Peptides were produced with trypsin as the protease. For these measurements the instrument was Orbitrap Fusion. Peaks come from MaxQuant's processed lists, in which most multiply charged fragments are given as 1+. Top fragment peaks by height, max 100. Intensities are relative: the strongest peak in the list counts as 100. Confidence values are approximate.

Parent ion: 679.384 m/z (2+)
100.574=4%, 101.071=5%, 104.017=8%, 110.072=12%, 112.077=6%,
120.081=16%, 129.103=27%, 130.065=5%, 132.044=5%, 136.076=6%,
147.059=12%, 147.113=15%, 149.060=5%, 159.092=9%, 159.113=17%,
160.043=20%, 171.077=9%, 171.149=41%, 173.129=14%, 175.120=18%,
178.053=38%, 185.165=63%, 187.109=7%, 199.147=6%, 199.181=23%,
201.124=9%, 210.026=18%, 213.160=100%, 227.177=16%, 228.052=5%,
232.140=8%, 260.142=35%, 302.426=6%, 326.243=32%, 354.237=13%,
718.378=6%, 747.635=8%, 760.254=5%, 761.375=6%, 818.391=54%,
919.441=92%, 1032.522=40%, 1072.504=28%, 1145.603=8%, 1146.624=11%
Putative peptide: VIIITGGC[Propionamide]QGLGR
Reliability: more likely than not, 70%
Also possible: none of these - less likely, 30%
Measured neutral mass: 1356.753 Da
Interpreted peaks:
y1	175.120
y2	232.140
y7	761.375
y8	818.391
y9	919.441
y10	1032.522
y11	1145.603
b2	213.160
b3	326.243
a2	185.165
int(II-CO)	199.181
int(II)	227.177
Q immonium	101.071